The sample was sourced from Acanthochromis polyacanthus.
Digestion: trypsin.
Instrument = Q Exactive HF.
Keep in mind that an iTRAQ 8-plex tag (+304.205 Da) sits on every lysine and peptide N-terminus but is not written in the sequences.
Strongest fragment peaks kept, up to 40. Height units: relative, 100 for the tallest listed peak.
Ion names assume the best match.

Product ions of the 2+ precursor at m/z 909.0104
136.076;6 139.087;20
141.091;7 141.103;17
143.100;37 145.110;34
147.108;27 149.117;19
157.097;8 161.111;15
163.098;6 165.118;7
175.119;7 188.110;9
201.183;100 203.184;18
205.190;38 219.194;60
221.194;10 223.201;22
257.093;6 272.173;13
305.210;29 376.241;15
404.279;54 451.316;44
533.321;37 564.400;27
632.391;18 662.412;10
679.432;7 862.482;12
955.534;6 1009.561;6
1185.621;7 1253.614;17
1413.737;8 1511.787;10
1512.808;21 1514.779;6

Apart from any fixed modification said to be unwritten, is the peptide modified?
No, there is none to report.

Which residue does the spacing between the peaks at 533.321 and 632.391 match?
For a gap of 99.070, the match is valine (V), with residue mass 99.068.

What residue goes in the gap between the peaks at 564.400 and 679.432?
The difference is 115.032, which corresponds to aspartate (D), residue mass 115.027.

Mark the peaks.
y1 +K (451.316); y2 +I (564.400); y3 +D (679.432); y5 +FE (955.534); y7 +TE (1185.621); y9 +EV (1413.737); b1 +V (404.279); b2 +E (533.321); b3 +V (632.391); b5 +TE (862.482); b8 +FED (1253.614); cleaved tag (305.210)

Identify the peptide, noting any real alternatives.
VEVTEFEDIK (prob. 0.99)

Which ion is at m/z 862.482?
m/z 862.482 is labelled b5, which refers to the first 5 residues (VEVTE), charge 1+.

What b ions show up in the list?
b1, b2, b3, b5 and b8.

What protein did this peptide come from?
SET nuclear proto-oncogene b (A0A3Q1GF54), residues 109 to 118 (shared; other genes: 2).